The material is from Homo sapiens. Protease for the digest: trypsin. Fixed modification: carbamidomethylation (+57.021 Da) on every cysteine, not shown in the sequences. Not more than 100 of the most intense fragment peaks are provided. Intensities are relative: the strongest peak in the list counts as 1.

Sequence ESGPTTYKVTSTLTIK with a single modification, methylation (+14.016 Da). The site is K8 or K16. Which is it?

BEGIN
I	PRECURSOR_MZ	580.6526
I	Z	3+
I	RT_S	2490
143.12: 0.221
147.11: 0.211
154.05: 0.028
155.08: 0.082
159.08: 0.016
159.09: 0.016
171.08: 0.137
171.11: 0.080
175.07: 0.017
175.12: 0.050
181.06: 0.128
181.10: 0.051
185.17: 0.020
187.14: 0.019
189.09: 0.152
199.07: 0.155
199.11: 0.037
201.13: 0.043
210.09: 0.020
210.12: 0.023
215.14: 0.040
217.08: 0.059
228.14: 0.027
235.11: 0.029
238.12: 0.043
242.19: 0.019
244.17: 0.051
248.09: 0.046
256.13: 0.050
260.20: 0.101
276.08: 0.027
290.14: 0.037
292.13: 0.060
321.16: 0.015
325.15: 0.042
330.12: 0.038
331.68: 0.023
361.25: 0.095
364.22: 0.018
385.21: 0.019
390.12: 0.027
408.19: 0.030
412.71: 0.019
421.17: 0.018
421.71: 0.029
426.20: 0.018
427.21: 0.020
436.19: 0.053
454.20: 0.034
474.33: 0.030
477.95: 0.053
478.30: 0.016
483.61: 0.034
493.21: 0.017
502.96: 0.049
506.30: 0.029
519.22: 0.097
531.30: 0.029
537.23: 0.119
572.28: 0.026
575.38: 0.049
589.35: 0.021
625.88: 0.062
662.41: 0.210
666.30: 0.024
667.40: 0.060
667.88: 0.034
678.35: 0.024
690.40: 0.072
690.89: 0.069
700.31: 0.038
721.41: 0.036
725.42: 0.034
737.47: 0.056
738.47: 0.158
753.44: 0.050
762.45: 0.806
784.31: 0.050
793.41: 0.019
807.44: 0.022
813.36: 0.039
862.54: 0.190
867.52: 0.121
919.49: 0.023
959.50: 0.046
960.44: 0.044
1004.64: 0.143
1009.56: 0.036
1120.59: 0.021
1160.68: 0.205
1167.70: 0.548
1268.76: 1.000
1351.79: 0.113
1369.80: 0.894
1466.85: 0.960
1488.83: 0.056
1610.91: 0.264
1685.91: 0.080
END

The position is K8, as in ESGPTTYK(+14.02)VTSTLTIK. It is K8, and not K16, that fits y1 at 147.11, y6 at 662.41 and y8 at 862.54.

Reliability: 0.90
Interpreted peaks:
1268.76,y11
1466.85,y13
1369.80,y12
762.45,y14^2
1167.70,y10
1610.91,y15
147.11,y1
662.41,y6
862.54,y8
199.07,b2-18
189.09,a2
1004.64,y9
1351.79,y12-18
260.20,y2
361.25,y3
155.08,internal-GP
171.11,internal-PT-28
625.88,y11-18^2
217.08,b2
181.10,internal-PT-18
256.13,internal-GPT
753.44,y14-18^2
575.38,y5
959.50,b9-18
238.12,internal-GPT-18
201.13,internal-VT
215.14,internal-TL
199.11,internal-PT
454.20,b5-18
725.42,y13-17^2
474.33,y4
506.30,internal-TYK(+14.02)V
242.19,y2-18
187.14,internal-TL-28